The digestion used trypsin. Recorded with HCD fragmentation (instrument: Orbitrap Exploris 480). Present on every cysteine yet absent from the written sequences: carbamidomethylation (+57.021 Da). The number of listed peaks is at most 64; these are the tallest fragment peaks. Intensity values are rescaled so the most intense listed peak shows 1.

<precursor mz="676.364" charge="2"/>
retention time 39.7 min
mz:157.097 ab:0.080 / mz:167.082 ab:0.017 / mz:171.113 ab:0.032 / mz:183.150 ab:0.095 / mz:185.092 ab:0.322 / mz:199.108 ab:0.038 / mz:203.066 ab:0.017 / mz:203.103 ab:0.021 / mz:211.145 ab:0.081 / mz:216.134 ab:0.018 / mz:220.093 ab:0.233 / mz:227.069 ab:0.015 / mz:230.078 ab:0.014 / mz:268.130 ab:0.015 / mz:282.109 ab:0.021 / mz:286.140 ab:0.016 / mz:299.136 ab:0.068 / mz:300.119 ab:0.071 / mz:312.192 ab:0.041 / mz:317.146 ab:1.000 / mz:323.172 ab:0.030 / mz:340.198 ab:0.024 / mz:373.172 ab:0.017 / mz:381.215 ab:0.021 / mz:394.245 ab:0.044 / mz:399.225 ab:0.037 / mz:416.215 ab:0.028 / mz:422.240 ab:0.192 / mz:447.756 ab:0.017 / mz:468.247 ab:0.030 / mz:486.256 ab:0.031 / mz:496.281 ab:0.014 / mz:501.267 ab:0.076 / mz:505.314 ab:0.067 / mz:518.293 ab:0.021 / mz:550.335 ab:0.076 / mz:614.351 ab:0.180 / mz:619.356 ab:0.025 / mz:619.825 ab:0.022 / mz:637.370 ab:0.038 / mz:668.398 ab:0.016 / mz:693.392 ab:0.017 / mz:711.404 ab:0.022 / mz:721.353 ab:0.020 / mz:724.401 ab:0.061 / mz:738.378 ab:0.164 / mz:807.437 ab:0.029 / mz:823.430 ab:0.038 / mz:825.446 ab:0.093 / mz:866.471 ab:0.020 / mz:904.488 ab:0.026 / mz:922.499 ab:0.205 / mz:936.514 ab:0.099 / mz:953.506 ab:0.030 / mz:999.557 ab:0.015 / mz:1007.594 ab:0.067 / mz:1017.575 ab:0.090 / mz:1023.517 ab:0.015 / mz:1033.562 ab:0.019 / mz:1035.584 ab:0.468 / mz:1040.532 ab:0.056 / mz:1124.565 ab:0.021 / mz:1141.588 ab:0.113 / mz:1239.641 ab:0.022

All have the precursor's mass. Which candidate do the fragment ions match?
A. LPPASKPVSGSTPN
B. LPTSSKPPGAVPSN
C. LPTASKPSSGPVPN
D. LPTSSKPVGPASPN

Result: B, LPTSSKPPGAVPSN.

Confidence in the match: confident
What each peak is:
y2 220.09
y3 317.15
y4 416.22
y8 738.38
y9 866.47
y10 953.51
y11 1040.53
y12 1141.59
y13++ 619.83
b2 211.15
b3 312.19
b4 399.23
b5 486.26
b6 614.35
b7 711.40
b10 936.51
b11 1035.58
b11++ 518.29
y2-NH3 203.07
y3-H2O 299.14
y3-NH3 300.12
y8-NH3 721.35
y11-NH3 1023.52
y12-NH3 1124.57
b4-H2O 381.22
b5-H2O 468.25
b7-H2O 693.39
b11-H2O 1017.58
a2 183.15
a11 1007.59
int(PS-CO) 157.10
int(PS-H2O) 167.08
int(AV) 171.11
int(PS) 185.09
int(PT) 199.11
int(SK) 216.13
int(PTS-H2O) 268.13
int(PTS) 286.14
int(PPGA) 323.17
int(PTSS) 373.17
int(PPGAV) 422.24
int(PTSSK) 501.27